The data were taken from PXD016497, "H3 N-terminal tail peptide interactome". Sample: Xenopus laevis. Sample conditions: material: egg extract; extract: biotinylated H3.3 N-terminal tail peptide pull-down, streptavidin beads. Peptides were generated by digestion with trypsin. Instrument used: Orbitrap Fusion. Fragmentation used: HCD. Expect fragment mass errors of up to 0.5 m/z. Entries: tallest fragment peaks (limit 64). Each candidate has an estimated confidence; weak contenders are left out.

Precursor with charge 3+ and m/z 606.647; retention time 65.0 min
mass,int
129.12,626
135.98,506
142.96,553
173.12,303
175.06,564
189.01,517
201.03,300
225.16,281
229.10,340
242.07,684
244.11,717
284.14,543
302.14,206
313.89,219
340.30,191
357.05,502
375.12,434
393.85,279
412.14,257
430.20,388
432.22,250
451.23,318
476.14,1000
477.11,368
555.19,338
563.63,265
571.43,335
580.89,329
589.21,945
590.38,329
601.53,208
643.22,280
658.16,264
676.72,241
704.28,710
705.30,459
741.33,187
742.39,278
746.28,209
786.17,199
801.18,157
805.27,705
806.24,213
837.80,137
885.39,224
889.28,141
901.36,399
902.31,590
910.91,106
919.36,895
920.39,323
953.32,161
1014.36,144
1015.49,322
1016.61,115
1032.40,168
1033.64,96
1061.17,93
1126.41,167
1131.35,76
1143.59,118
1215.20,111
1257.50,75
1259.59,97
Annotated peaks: y1 +R (175.06), y3 +AE (375.12), y4 +T (476.14), y5 +L (589.21), y6 +D (704.28), y7 +T (805.27), y8 +N (919.36), y9 +L (1032.40), y10²⁺ +Q (580.89), b2 +ST (189.01), b3 +L (302.14), b4 +Q (430.20), b6 +ID (658.16), b7²⁺ +Q (393.85), y11-H2O (1257.50), b4-H2O (412.14), y4 iso1 (477.11), y5 iso1 (590.38), y7 iso1 (806.24), y8 iso1 (920.39)
Proposed peptides:
  STLQIDQLNTDLTAER: very high
Calculated monoisotopic mass: 1816.9167 Da
Share of listed intensity explained: 42%
Bonds covered: 12 of 15
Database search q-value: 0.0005
Neutral mass: 1816.919 Da
Residues the ladder does not order: S1-T2, I5-D6, A14-E15